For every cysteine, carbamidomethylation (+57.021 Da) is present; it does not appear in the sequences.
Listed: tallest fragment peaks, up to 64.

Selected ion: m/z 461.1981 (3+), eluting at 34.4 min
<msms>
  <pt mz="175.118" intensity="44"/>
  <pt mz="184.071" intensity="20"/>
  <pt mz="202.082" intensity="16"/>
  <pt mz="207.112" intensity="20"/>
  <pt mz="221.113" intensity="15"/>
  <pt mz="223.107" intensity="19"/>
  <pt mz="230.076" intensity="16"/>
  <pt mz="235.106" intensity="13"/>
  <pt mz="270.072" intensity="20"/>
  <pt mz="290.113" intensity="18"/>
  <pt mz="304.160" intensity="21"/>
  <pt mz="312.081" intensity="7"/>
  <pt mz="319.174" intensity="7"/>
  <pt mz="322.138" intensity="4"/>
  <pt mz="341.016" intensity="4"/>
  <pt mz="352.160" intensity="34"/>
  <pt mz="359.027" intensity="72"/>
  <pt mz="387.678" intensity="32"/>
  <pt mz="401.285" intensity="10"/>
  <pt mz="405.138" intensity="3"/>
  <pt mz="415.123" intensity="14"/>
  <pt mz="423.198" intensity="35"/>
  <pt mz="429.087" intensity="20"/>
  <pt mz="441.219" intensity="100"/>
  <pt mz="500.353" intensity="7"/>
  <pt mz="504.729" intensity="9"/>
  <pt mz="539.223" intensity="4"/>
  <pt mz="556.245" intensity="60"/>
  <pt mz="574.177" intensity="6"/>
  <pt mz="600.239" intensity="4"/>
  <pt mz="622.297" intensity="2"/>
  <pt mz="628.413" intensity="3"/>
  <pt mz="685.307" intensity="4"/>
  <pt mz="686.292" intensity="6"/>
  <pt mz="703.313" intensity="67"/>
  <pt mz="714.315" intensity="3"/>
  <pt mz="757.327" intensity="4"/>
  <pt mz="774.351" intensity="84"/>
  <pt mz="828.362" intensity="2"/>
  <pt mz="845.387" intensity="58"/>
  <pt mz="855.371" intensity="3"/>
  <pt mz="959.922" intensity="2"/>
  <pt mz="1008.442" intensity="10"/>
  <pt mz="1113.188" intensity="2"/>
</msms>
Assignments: y1 at 175.118 | y2 at 304.160 | y3 at 441.219 | y3 2+ at 221.113 | y4 at 556.245 | y5 at 703.313 | y5 2+ at 352.160 | y6 at 774.351 | y6 2+ at 387.678 | y7 at 845.387 | y7 2+ at 423.198 | y8 at 1008.442 | y8 2+ at 504.729 | b2 at 230.076 | y4-NH3 at 539.223 | y5-H2O at 685.307 | y5-NH3 at 686.292 | y6-NH3 at 757.327 | y7-NH3 at 828.362 | b3-NH3 at 270.072 | a2 at 202.082 | int. YA-CO at 207.112 | int. YA at 235.106 | int. SYA at 322.138
Possible peptides:
- NDGSYAAFDHER - 99%
Calculated mass: 1380.5695 Da; Precursor mass error: +2.2 ppm; Protein: Complement C3 isoform X1 (LOC106564830, A0A1S3L7F1); Location: 1052-1063; Neutral mass: 1380.572 Da; Order not fixed by the main ion series: N1-D2, G3-S4

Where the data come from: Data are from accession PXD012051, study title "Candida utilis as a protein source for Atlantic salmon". The sample was taken from Salmo salar. Sample details: material: blood plasma. Proteolytic enzyme: trypsin. MS used: Q Exactive.